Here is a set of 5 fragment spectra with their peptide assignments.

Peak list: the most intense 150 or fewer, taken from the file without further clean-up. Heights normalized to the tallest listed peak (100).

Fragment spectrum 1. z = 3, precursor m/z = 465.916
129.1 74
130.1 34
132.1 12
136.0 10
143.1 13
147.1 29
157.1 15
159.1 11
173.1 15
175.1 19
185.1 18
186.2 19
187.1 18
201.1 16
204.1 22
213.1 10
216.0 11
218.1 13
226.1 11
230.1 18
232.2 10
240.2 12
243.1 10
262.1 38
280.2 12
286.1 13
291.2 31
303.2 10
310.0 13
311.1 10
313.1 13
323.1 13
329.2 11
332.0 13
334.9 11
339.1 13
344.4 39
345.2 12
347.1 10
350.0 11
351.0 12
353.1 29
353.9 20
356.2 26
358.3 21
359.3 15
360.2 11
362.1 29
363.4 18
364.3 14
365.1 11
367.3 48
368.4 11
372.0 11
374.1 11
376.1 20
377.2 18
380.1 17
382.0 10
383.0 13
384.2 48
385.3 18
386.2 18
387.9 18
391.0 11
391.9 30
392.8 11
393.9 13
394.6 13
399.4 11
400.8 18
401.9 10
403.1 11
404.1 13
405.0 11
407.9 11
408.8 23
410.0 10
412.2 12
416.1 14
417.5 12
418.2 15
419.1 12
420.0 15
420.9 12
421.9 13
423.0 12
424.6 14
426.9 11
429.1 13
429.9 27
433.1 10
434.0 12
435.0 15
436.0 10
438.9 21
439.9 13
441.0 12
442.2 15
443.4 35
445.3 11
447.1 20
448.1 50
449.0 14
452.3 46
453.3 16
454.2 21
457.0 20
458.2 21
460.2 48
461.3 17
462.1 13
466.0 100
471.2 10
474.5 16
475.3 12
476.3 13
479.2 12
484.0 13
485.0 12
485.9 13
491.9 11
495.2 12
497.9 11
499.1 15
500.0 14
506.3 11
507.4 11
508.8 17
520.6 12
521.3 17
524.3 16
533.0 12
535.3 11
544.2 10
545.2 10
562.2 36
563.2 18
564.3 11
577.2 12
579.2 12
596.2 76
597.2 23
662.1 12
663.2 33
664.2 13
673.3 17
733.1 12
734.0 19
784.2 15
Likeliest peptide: RGVAPN(+0.98)HTSLASGK
How sure: 99%
Peak annotations:
147.1  y1+
204.1  y2+
291.2  y3+
362.1  y4+
562.2  y6+
663.2  y7+
400.8  y8++
313.1  b3+
384.2  b4+
596.2  b6+
367.3  b7++
129.1  a1+ or y1-H2O+
460.2  precursor-H2O+++
563.2  y6+ M+1
597.2  b6+ M+1
664.2  y7+ M+1

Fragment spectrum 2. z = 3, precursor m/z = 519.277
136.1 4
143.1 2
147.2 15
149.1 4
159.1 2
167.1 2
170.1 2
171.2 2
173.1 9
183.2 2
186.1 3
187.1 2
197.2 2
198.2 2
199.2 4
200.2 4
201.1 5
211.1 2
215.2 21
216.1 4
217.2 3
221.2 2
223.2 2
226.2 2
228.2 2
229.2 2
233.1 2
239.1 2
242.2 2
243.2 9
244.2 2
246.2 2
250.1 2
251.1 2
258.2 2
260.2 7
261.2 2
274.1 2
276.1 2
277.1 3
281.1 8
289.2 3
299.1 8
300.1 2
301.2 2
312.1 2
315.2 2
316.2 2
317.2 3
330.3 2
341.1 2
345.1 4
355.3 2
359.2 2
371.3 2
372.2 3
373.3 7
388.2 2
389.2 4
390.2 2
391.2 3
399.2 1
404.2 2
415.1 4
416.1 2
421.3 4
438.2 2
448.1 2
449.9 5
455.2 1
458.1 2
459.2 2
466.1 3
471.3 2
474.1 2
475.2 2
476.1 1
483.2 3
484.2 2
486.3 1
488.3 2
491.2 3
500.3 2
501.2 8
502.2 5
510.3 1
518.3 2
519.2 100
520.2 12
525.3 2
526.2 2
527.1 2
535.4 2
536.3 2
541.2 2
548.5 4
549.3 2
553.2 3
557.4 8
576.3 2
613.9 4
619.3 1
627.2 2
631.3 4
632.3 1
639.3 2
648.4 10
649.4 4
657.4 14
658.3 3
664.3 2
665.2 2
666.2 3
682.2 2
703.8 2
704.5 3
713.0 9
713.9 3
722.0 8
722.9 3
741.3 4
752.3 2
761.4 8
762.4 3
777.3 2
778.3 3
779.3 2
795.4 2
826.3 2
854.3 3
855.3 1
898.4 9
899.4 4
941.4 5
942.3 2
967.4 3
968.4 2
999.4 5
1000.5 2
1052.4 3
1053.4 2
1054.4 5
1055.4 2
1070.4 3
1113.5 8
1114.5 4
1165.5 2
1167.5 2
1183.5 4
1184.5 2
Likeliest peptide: IESINTHIC(+57.02)DLLK
How sure: 99%
Peak annotations:
147.2  y1+
260.2  y2+
373.3  y3+
488.3  y4+
648.4  y5+
761.4  y6+
898.4  y7+
449.9  y7++
500.3  y8++
1113.5  y9+
613.9  y10++
657.4  y11++
722.0  y12++
243.2  b2+
795.4  b7+
1183.5  b10+
242.2  y2-H2O+
355.3  y3-H2O+
471.3  y4-NH3+
631.3  y5-NH3+
312.1  b3-H2O+
1165.5  b10-H2O+
215.2  a2+
557.4  b5+ or y9++
632.3  y5-NH3+ M+1
649.4  y5+ M+1
762.4  y6+ M+1
899.4  y7+ M+1
1114.5  y9+ M+1
1184.5  b10+ M+1

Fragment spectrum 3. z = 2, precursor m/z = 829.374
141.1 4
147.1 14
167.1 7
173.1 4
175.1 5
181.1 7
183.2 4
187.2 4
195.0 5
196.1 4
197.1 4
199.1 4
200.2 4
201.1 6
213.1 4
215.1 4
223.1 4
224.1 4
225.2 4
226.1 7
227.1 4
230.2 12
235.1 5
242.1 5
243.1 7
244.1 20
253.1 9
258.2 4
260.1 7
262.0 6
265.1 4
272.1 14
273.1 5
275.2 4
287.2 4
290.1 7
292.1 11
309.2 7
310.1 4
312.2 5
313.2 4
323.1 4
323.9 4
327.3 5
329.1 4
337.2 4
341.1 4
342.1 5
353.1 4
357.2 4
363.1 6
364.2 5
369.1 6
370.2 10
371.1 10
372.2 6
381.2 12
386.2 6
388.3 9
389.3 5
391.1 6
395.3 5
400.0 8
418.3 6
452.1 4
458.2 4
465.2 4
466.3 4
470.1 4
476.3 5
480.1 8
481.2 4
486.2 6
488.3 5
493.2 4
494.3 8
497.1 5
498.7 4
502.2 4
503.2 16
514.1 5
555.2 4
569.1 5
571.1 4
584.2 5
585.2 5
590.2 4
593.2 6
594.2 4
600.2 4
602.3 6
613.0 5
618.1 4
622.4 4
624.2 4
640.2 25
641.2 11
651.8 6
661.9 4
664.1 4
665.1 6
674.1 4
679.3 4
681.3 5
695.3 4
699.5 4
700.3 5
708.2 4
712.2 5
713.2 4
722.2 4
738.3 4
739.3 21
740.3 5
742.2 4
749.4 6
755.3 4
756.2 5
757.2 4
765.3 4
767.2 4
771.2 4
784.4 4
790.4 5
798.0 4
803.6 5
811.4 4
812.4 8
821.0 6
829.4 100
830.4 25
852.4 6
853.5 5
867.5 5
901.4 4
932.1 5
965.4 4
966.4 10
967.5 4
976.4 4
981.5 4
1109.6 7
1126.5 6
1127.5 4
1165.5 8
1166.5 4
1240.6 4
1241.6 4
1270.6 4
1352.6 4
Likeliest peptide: EC(+57.02)QNC(+57.02)NIVHDQLK
How sure: 99%
Peak annotations:
147.1  y1+
260.1  y2+
388.3  y3+
503.2  y4+
640.2  y5+
739.3  y6+
852.4  y7+
966.4  y8+
1126.5  y9+
1240.6  y10+
290.1  b2+
242.1  y2-H2O+
243.1  y2-NH3+
486.2  y4-NH3+
272.1  b2-H2O+
400.0  b3-H2O+
514.1  b4-H2O+
674.1  b5-H2O+
262.0  a2+
664.1  a5+
370.2  y3-H2O+ or y6++
641.2  y5+ M+1
740.3  y6+ M+1
967.5  y8+ M+1
1241.6  y10+ M+1

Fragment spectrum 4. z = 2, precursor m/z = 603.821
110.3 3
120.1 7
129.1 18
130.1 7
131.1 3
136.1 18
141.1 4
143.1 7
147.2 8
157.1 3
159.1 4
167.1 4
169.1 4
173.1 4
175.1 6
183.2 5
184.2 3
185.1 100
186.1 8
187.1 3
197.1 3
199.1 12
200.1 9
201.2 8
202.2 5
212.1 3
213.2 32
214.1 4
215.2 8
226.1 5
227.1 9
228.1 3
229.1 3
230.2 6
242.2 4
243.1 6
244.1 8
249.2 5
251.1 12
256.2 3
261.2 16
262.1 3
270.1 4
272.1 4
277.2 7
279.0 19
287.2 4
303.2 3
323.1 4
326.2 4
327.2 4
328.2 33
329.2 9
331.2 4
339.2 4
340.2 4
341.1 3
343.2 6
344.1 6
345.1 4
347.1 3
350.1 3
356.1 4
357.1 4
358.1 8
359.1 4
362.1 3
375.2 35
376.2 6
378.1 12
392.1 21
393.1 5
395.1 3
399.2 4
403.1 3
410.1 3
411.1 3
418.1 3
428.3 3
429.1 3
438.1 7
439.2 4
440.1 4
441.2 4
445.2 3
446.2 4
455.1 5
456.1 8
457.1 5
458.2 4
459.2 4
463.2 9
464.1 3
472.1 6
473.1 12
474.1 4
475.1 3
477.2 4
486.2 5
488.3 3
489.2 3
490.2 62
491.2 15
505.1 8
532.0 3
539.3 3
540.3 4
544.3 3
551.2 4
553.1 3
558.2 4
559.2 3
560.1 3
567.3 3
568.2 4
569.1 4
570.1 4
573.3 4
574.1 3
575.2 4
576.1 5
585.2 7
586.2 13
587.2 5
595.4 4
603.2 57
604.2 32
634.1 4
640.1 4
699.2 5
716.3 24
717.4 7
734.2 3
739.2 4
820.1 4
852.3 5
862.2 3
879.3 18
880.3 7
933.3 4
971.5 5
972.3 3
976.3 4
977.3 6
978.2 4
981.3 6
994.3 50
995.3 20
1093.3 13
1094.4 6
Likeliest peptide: IVDYLLN(+0.98)NNK
How sure: 90%
Also possible: IVDYLLNN(+0.98)NK, 10%
The fragments leave the site open.
Peak annotations for the leading candidate:
261.2  y2+
375.2  y3+
490.2  y4+
716.3  y6+
879.3  y7+
994.3  y8+
213.2  b2+
328.2  b3+
491.2  b4+
129.1  y1-H2O+
244.1  y2-NH3+
357.1  y3-H2O+
358.1  y3-NH3+
185.1  a2+
463.2  a4+
473.1  b4-H2O+ or y4-NH3+
586.2  b5-H2O+ or y5-NH3+
136.1  imm(Y)
376.2  y3+ M+1
880.3  y7+ M+1
995.3  y8+ M+1

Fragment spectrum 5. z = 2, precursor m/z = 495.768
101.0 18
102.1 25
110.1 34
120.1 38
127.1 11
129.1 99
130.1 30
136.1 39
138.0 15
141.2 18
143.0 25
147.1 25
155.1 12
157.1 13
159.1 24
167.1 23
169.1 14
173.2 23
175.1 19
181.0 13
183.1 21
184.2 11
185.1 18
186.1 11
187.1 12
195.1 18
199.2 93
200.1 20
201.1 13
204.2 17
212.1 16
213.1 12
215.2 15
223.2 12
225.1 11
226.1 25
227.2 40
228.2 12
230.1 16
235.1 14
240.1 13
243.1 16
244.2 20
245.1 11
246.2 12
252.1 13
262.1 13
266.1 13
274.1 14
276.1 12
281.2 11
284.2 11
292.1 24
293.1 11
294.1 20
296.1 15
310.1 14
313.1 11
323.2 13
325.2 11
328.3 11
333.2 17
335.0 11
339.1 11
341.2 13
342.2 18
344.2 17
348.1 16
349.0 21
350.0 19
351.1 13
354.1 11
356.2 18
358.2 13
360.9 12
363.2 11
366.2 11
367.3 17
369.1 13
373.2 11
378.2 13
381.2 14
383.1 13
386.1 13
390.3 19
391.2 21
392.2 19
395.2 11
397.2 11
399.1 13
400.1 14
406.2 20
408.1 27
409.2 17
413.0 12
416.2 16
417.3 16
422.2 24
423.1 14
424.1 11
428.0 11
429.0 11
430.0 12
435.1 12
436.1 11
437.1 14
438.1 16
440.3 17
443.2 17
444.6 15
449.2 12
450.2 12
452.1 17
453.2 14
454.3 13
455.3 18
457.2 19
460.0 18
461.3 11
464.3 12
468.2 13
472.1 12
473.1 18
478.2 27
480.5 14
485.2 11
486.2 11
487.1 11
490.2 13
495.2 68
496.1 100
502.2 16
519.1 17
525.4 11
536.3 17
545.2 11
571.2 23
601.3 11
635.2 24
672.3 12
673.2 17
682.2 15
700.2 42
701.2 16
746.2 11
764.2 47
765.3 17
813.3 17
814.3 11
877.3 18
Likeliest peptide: ILEVQNM(+15.99)K
How sure: 99%
Peak annotations:
147.1  y1+
294.1  y2+
408.1  y3+
536.3  y4+
635.2  y5+
764.2  y6+
877.3  y7+
227.2  b2+
356.2  b3+
129.1  y1-H2O+
199.2  a2+
765.3  y6+ M+1

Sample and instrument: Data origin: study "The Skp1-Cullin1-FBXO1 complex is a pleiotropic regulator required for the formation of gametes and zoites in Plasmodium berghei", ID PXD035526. The origin of the sample is Plasmodium berghei anka. The fragment scans are low resolution (about ±0.5 m/z).